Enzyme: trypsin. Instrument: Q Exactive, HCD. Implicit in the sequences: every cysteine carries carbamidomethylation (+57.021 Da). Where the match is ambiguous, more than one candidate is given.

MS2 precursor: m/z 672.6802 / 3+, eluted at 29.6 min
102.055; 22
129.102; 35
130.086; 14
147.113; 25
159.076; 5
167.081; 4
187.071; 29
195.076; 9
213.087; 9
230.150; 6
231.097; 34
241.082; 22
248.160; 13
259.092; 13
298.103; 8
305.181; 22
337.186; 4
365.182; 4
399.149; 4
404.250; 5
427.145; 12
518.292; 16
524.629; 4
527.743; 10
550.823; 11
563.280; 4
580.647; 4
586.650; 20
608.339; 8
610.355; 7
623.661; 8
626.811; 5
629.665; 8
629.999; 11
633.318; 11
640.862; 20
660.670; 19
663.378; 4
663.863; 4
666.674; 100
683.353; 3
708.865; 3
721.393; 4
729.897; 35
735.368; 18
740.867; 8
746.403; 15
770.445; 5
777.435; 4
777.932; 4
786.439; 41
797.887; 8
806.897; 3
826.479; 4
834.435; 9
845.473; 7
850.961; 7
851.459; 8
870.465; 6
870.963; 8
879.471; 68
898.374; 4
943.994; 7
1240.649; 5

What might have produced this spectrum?
1) EEGELDKDRVVIDNVGTK - 99%

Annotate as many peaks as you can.
y1 147.113, y2 248.160, y3 305.181, y4 404.250, y5 518.292, y6 633.318, y7 746.403, y8 845.473, y10 2+ 550.823, y11 2+ 608.339, y13 2+ 729.897, y14 2+ 786.439, y15 2+ 850.961, y16 2+ 879.471, y16 3+ 586.650, y17 2+ 943.994, y17 3+ 629.665, b2 259.092, b14 2+ 806.897, y1-H2O 129.102, y1-NH3 130.086, y2-H2O 230.150, y12-H2O 2+ 663.378, y14-H2O 2+ 777.435, y14-NH3 2+ 777.932, y16-H2O 2+ 870.465, y16-NH3 2+ 870.963, b2-H2O 241.082, b3-H2O 298.103, b4-H2O 427.145, b8-H2O 898.374, b9-H2O 2+ 527.743, b11-H2O 2+ 626.811, b12-H2O 2+ 683.353, b13-H2O 2+ 740.867, b14-H2O 2+ 797.887, a1 102.055, a2 231.097, precursor-H2O 3+ 666.674, int(GT) 159.076, int(EG) 187.071, y17 3+ isotope 629.999, y15 2+ isotope 851.459